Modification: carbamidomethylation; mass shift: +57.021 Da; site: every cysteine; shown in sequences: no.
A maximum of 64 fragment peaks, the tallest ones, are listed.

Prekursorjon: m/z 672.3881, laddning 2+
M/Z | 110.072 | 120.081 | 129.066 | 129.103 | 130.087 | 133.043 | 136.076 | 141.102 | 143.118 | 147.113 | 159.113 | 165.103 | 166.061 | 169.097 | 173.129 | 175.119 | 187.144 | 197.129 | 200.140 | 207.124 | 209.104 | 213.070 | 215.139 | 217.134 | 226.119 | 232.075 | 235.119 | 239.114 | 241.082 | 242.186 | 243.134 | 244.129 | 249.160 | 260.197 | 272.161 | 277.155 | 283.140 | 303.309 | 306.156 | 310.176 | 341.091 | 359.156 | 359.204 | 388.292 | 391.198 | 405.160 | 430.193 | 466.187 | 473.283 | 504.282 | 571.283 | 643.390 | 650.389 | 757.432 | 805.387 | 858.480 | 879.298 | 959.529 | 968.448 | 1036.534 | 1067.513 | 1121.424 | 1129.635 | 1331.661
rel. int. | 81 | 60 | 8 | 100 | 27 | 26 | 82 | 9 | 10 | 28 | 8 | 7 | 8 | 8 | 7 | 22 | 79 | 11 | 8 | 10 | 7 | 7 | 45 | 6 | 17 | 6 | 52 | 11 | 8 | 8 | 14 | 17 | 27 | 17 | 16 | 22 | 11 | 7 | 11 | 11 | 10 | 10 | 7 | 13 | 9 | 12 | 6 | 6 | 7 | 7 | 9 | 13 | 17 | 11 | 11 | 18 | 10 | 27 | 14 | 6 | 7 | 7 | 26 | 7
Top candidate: TIGLTTNGINLAR (near certain)
Mods: none; Elemental formula: C57H102N18O19; Monoisotopic mass: 1342.7569 Da; Matched intensity: 23%; Bond coverage: 8 of 12; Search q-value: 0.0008; Protein: Molybdenum cofactor biosynthesis protein 1 (Mocs1, Q5RKZ7); Residues: 150-162; Neutral mass: 1342.762 Da; Order taken from the database: T1-I2, G8-I9, N10-A12
Fragment ions:
ion	m/z
y1	175.12
a2	187.14
b2-H2O	197.13
b2	215.14
b3	272.16
y4	473.28
y6	643.39
y7	757.43
y8	858.48
y9	959.53
y11	1129.64

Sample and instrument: This sample is of Mus musculus origin. AT2 cells isolated, proteins extracted by MPLEx, reduced, alkylated, trypsin digested, C18 desalted; nanoLC (70 cm C18) on Q Exactive HF-X, data-dependent HCD, label-free. The sample: strain: C57BL/6J; material: isolated lung alveolar type 2 cells; genotype: Sftpc I73T knock-in (I73T/CreERT). Proteolytic enzyme: trypsin. The fragmentation method was HCD.